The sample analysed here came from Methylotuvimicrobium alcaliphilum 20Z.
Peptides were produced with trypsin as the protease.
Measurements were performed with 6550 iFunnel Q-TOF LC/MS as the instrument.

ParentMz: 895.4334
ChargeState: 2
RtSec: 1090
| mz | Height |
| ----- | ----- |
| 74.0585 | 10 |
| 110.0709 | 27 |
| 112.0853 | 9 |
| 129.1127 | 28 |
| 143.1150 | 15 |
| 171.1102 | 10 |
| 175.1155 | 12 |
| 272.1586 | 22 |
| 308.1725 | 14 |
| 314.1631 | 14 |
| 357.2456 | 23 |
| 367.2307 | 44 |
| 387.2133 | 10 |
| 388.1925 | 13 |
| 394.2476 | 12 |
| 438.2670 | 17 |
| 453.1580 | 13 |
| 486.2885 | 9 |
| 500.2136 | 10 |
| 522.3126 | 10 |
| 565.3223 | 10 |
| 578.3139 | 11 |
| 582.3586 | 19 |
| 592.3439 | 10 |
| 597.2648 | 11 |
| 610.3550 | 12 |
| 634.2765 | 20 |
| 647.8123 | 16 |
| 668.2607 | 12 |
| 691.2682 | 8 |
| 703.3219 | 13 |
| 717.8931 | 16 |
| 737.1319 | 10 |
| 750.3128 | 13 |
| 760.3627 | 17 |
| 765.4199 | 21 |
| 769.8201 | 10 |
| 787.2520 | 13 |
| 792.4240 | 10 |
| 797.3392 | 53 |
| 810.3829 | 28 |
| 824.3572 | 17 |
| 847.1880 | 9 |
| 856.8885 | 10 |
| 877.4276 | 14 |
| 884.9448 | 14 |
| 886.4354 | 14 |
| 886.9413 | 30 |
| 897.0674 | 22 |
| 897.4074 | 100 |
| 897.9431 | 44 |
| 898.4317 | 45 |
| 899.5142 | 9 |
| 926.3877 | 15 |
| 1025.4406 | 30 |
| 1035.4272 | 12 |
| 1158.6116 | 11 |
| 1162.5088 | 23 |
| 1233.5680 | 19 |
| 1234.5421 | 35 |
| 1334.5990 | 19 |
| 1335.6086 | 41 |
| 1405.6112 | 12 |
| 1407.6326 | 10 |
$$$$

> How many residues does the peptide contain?
Its length is 16 residues.

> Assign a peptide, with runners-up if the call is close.
  GITIATAHVEYESENR | 0.99

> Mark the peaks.
74.06 [imm T] | 110.07 [imm H] | 112.09 [imm R-NH3] | 129.11 [imm R] | 171.11 [b2] | 175.12 [y1] | 272.16 [b3] | 308.17 [int. AHV] | 367.23 [b4-H2O] | 438.27 [b5-H2O] | 610.36 [b7-H2O] | 634.28 [y5] | 703.32 [y12++] | 765.42 [b8] | 797.34 [y6] | 810.38 [y14++] | 886.44 [p-H2O++] | 886.94 [p-NH3++] | 926.39 [y7] | 1025.44 [y8] | 1162.51 [y9] | 1233.57 [y10] | 1334.60 [y11] | 1405.61 [y12]

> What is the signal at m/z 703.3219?
m/z 703.3219 corresponds to y12++, i.e. the last 12 residues (ATAHVEYESENR), charge 2+.

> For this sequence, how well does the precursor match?
m/z calculated: 895.4394. Resulting error: -6.7 ppm.

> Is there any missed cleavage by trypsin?
None.

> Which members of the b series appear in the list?
b2, b3 and b8.